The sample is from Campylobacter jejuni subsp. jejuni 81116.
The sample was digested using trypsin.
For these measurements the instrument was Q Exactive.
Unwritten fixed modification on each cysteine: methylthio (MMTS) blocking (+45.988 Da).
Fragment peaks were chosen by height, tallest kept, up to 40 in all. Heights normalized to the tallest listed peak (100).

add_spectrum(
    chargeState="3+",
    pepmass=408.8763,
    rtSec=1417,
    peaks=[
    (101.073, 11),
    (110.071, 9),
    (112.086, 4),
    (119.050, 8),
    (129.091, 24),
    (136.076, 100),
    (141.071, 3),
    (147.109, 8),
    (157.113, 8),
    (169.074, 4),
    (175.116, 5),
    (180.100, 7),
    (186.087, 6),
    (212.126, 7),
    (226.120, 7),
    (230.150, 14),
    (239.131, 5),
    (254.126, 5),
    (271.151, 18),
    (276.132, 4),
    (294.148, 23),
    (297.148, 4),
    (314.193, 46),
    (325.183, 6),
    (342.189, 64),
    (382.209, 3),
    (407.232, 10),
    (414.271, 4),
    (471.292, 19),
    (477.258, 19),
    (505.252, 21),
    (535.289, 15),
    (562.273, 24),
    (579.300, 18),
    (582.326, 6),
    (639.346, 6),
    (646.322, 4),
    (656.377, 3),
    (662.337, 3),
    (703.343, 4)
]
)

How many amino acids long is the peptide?
11 amino acid residues.

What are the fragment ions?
{"112.086": "Imm-R-NH3", "136.076": "Imm-Y", "186.087": "int. NA", "230.150": "y2-CH4SO", "254.126": "b2-NH3", "271.151": "b2", "294.148": "y2", "314.193": "a3", "342.189": "b3", "407.232": "y3", "414.271": "y4-CH4SO", "471.292": "y5-CH4SO", "477.258": "a4", "505.252": "b4", "535.289": "y5", "562.273": "b5", "646.322": "y6-NH3", "656.377": "y7-CH4SO", "703.343": "y7-NH3"}

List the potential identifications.
RNAYGQGAIM(+15.99)K, near certain

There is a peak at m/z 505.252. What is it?
The ion b4 gives the peak at m/z 505.252; it corresponds to the first 4 residues (RNAY), charge 1+.

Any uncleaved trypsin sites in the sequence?
1, C-terminal to R1.

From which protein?
Cytochrome c (APU83_00890, A0A5T0Z4Y0), residues 68 to 78 (not unique: other genes encoding it, 7).